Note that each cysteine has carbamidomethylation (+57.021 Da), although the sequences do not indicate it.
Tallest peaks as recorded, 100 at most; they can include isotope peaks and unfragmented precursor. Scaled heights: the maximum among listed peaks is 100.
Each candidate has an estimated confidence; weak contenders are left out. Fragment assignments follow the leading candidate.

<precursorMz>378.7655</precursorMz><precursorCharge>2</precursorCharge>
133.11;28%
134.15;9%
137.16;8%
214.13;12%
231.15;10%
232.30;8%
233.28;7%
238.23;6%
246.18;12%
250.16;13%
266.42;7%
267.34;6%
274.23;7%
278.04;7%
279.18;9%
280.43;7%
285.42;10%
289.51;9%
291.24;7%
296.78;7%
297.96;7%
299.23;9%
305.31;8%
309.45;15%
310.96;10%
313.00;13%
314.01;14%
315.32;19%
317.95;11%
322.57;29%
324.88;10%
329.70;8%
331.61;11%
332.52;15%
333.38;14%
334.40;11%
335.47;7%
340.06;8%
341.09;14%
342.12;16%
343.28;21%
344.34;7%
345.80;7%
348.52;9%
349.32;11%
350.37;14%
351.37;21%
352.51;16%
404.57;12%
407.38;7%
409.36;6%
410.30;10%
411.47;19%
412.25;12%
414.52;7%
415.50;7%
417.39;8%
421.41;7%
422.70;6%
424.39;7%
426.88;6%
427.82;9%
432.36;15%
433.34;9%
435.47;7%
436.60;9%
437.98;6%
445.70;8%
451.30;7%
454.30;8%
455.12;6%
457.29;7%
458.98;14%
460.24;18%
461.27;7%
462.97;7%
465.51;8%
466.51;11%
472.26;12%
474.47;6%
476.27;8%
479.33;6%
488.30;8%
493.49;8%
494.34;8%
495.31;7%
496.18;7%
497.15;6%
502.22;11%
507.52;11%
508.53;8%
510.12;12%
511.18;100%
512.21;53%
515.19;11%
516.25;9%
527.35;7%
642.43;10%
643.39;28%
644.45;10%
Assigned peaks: no assignments
Best hit: unidentified

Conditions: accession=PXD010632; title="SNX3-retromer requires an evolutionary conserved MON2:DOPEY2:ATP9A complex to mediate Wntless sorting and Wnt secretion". Organism(s): Homo sapiens. Recorded for this sample: strain: RPE-1; material: cell lysate; extract: GFP nanotrap immunoprecipitation; silac channels: GFP (light), GFP-SNX3 (medium), GFP-SNX12 (heavy). The proteins were cleaved with trypsin. Spectra were recorded on LTQ Orbitrap Velos using CID fragmentation. Fragments were measured at unit resolution, so match them within 0.5 m/z.